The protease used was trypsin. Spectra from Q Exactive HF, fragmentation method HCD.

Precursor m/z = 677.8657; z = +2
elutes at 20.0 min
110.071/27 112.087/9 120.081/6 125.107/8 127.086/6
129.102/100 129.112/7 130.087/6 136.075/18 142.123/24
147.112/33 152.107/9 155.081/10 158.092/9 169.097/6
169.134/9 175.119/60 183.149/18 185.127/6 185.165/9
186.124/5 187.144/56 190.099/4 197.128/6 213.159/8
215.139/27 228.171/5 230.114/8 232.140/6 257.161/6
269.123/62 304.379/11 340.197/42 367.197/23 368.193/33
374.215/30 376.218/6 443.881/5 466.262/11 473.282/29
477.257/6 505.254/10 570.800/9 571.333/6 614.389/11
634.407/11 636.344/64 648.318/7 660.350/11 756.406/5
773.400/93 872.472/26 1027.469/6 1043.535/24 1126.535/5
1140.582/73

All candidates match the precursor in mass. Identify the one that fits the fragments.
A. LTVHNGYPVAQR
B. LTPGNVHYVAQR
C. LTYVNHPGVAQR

B.

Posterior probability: 99%
Peak labels: 175.119 [y1 +R], 374.215 [y3 +AQ], 473.282 [y4 +V], 636.344 [y5 +Y], 773.400 [y6 +H], 872.472 [y7 +V], 1043.535 [y9 +GN], 1140.582 [y10 +P], 570.800 [y10^2], 215.139 [b2 +LT], 158.092 [y1-NH3], 197.128 [b2-H2O], 187.144 [a2], 127.086 [int(PG-CO)], 155.081 [int(PG)], 269.123 [int(PGN)], 368.193 [int(PGNV)], 505.254 [int(PGNVH)], 110.071 [Imm-H], 112.087 [Imm-R-NH3], 129.112 [Imm-R], 136.075 [Imm-Y]